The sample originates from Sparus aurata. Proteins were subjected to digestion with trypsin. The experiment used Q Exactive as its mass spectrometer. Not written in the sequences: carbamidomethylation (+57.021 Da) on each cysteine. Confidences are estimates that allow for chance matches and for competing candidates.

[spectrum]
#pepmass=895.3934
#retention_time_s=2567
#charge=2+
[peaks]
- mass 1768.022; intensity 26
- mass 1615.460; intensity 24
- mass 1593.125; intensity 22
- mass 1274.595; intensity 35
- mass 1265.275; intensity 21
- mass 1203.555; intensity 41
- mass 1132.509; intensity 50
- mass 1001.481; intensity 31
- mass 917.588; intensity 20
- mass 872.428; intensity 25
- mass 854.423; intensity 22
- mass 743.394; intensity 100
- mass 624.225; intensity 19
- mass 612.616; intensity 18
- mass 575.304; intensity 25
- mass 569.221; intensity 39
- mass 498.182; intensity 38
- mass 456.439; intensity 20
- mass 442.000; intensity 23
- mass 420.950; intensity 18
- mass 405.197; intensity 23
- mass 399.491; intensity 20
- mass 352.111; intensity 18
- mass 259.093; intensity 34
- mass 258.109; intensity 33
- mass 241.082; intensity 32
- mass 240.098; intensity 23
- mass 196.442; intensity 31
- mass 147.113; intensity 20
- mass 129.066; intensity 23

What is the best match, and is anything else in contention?
EEEQAAMEEPAAVEEK
Assignment confidence: almost certain

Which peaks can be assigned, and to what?
y1 (147.113), y3 (405.197), y5 (575.304), y7 (743.394), y8 (872.428), y9 (1001.481), y10 (1132.509), y11 (1203.555), y12 (1274.595), b2 (259.093), y8-18 (854.423), b2-18 (241.082), b4-18 (498.182), b5-18 (569.221), int(EQ-18) (240.098), int(EQ) (258.109)

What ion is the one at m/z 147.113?
The peak at m/z 147.113 is the ion y1, which here means the last residue (K), charge 1+.

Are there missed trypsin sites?
None were missed.

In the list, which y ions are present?
y1, y3, y5, y7, y8, y9, y10, y11 and y12.